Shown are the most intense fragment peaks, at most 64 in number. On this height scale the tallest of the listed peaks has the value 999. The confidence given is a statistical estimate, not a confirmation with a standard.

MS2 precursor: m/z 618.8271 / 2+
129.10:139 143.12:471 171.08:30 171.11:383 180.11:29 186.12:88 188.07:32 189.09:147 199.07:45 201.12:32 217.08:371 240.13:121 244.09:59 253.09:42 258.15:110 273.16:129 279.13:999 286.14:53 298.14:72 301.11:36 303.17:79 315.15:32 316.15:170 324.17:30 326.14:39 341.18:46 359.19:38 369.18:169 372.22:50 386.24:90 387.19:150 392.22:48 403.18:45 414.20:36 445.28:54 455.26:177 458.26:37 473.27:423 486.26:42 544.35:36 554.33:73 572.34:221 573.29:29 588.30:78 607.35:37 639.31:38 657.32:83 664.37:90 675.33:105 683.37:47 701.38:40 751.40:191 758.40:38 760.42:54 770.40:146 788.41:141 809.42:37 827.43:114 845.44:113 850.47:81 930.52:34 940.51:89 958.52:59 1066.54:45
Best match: AVSEVSGKSLPY (confidence 99%)
Theoretical neutral mass: 1235.6398 Da
Error: -0.1 ppm
Explained intensity: 66%
Backbone bonds with an ion: 9 of 11
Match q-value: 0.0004
Organism: Caenorhabditis elegans
Observed mass: 1235.640 Da
Cleavage: one end was not made by the enzyme
Peaks accounted for:
* 279.13 = y2
* 392.22 = y3
* 607.35 = y5
* 664.37 = y6
* 751.40 = y7
* 850.47 = y8
* 1066.54 = y10
* 171.11 = b2
* 258.15 = b3
* 387.19 = b4
* 486.26 = b5
* 573.29 = b6
* 758.40 = b8
* 845.44 = b9
* 958.52 = b10
* 240.13 = b3-H2O
* 369.18 = b4-H2O
* 827.43 = b9-H2O
* 940.51 = b10-H2O
* 143.12 = a2
* 359.19 = a4
* 458.26 = a5
* 930.52 = a10
* 186.12 = GK internal
* 189.09 = SE-CO internal
* 199.07 = SE-H2O internal
* 201.12 = SL internal
* 217.08 = SE internal
* 273.16 = SGK internal
* 298.14 = VSE-H2O internal
* 316.15 = VSE internal
* 372.22 = VSGK internal
* 386.24 = GKSL internal
* 403.18 = SEVS internal

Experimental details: The sample is from Caenorhabditis elegans. Conditions of this sample: strain: syp-4::ha(ie29); gfp::cosa-1(meIs8); genotype: HA-tagged SYP-4, GFP-tagged COSA-1; material: meiotic nuclei from germline; time: young adult (48 hours after L1); medium: peptone-enriched nematode growth medium with E. coli OP50; treatment: bait: anti-HA antibody (SYP-4::HA); extract: anti-HA immunoprecipitation, in-gel digestion. Cleaved with chymotrypsin.